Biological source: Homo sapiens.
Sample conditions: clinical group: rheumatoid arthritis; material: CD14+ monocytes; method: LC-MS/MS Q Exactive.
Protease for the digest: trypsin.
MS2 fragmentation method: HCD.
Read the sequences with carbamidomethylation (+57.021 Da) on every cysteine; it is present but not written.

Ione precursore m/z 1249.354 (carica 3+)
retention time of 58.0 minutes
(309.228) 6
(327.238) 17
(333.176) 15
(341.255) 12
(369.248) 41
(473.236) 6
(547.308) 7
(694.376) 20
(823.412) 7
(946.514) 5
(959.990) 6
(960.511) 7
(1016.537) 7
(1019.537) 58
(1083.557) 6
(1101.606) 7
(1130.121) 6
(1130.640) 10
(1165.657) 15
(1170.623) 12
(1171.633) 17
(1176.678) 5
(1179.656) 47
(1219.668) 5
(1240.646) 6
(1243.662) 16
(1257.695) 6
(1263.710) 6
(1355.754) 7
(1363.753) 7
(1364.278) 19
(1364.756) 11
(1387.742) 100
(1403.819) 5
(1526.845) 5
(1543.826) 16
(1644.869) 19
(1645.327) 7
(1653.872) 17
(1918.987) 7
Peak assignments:
y3: 333.18
y5: 547.31
y6: 694.38
y7: 823.41
y9: 1019.54
y11: 1219.67
y13: 1387.74
y15: 1543.83
y16: 1644.87
y24++: 1171.63
b3: 327.24
b11: 1176.68
b13: 1403.82
b22++: 1101.61
b23++: 1130.12
b24++: 1179.66
b26++: 1263.71
b28++: 1363.75
y22-H2O++: 1083.56
b3-H2O: 309.23
int. KVL: 341.26
int. PVEF: 473.24
Hits:
1. VKVLPTHDASKVKASGPGLNTTGVPASLPVEFTIDAK via the M+1 peak, good, 90%
Mods: none | Formula: C168H278N44O52 | Theoretical neutral mass: 3744.0462 Da | Cleavages seen: 13 of 36 | Species: Homo sapiens | Precursor neutral mass: 3745.040 Da (M+1 peak) | Order not fixed by the main ion series: V1-V3, L4-K11, V12-K13, A14-T21, P25-A26, S27-L28, P29-V30, T33-I34, D35-K37